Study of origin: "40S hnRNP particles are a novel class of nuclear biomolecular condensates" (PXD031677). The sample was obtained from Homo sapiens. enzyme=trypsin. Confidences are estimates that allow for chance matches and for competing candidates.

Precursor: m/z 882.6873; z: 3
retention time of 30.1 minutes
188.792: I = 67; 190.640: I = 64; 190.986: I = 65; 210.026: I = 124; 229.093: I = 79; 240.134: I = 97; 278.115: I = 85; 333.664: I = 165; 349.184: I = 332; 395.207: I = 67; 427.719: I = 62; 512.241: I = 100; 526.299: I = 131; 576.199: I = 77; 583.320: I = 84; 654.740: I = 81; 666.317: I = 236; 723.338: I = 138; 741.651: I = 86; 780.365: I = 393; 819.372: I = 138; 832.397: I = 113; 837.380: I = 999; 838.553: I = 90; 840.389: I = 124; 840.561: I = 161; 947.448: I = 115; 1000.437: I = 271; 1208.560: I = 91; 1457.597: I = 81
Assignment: GSYGGGDGGYNGFGGDGGNYGGGPGYSSR
Estimated confidence: highly likely
Monoisotopic mass: 2645.0439 Da
Precursor mass error: -1.5 ppm
Intensity explained: 66%
Bond coverage: 8 of 28
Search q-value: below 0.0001
Protein's organism: Homo sapiens
Precursor neutral mass: 2645.040 Da
Annotated peaks: 229.093 = GGN internal, 278.115 = YN internal, 333.664 = y6(2+), 349.184 = y3, 512.241 = y4, 576.199 = b7-H2O, 666.317 = y6, 723.338 = y7, 780.365 = y8, 819.372 = y9-H2O, 837.380 = y9, 1000.437 = y10, 1457.597 = y16